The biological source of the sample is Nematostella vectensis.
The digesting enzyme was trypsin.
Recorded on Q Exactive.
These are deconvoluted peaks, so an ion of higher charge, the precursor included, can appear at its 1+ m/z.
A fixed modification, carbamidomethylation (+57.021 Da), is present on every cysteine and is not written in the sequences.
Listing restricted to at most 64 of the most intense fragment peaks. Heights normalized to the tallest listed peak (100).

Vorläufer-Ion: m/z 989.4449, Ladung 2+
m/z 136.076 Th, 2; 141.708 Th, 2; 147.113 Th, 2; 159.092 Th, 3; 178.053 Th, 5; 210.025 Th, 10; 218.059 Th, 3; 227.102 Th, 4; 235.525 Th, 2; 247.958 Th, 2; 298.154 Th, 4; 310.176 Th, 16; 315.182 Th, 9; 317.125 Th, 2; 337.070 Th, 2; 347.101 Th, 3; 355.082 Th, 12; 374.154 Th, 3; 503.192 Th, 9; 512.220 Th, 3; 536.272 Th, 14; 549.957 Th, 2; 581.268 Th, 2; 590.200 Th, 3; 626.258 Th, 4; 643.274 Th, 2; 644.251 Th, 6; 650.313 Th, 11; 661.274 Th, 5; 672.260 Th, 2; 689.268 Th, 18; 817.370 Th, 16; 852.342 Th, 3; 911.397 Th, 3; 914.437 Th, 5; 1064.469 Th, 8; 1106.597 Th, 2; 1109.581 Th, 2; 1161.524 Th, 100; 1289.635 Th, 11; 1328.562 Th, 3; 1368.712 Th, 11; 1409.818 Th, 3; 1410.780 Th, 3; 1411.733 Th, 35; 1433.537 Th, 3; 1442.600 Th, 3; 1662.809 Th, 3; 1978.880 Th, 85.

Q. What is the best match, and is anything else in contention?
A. VGCGEWKPPMADNPEYK (confidence 0.99)

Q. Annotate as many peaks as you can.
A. 147.11 = y1 | 310.18 = y2 | 536.27 = y4 | 650.31 = y5 | 1064.47 = y9 | 1161.52 = y10 | 581.27 = y10(2+) | 1289.64 = y11 | 911.40 = y15(2+) | 317.13 = b3 | 374.15 = b4 | 503.19 = b5 | 689.27 = b6 | 817.37 = b7 | 1328.56 = b12 | 1442.60 = b13 | 661.27 = a6 | 218.06 = internal GC | 227.10 = internal PE | 315.18 = internal WK | 347.10 = internal CGE | 512.22 = internal PPMAD | 626.26 = internal PPMADN | 136.08 = Y immonium | 159.09 = W immonium

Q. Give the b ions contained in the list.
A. b3, b4, b5, b6, b7, b12 and b13.

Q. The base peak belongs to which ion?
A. The peak at m/z 1161.524 belongs to y10, i.e. the last 10 residues (PPMADNPEYK), charge 1+.